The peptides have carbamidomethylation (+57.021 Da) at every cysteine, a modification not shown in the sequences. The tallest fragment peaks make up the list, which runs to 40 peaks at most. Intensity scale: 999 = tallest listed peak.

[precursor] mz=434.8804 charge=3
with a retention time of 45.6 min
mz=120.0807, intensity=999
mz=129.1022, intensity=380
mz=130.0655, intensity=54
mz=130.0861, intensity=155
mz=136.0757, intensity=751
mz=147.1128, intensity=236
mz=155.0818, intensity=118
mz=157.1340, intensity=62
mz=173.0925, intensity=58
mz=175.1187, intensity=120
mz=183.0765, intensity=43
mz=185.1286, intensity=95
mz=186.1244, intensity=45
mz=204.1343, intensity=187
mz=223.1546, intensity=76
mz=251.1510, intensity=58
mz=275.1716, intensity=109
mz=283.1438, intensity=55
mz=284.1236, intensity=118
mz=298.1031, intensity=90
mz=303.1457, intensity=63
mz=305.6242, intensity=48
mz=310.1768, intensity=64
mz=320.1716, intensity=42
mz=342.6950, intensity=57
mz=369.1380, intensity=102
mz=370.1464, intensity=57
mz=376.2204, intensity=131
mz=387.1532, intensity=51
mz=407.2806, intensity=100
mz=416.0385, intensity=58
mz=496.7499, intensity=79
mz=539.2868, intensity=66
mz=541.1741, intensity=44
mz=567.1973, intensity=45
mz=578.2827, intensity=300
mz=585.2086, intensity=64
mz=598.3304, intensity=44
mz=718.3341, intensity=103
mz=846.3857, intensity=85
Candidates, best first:
1. FYRPWDQYK [99%]
Share of listed intensity explained: 57%
Backbone bonds with an ion: 4 of 8
Peptide ends: one end was not made by the enzyme
Fragment matches: 120.0807 Imm-F, 129.1022 y_1-H2O, 130.0861 y_1-NH3, 136.0757 Imm-Y, 147.1128 y_1, 283.1438 a_2, 310.1768 y_2, 320.1716 int. YR, 496.7499 y_7 2+, 578.2827 y_8 2+

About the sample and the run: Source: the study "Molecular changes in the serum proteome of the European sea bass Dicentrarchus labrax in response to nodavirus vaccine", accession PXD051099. The sample was taken from Dicentrarchus labrax. Serum proteins run briefly into SDS-PAGE, excised as a single band, trypsin digested; peptides separated by reverse-phase nanoLC (Vanquish Neo) and analysed label-free on an Orbitrap Exploris 480. The sample: material: blood serum. Proteolytic enzyme: trypsin. The instrument was Orbitrap Exploris 480.